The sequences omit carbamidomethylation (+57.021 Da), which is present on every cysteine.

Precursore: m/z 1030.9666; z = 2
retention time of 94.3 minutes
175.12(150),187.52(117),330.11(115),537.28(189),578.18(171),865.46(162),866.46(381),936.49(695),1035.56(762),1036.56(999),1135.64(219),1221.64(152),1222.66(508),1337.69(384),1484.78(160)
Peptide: MSEDDFDSVVATNLGGTFR, high, 90%
Modified residues: none
Theoretical neutral mass: 2059.9157 Da
Precursor error: +1.4 ppm
Matched intensity: 46%
Backbone bonds with an ion: 7 of 18
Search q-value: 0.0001
Order not shown by the fragments: M1-D5, F6-D7, S8-V9, T12-L14, G15-F18
Explained peaks:
175.12	y1
330.11	b3-18
537.28	y5
578.18	b5
865.46	y8
936.49	y9
1035.56	y10
1221.64	y12

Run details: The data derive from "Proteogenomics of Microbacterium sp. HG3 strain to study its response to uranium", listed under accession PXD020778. The sample under study is from Microbacterium sp. Sample details: strain: HG3. Protease used: trypsin. Mass spectrometer used: Q Exactive HF.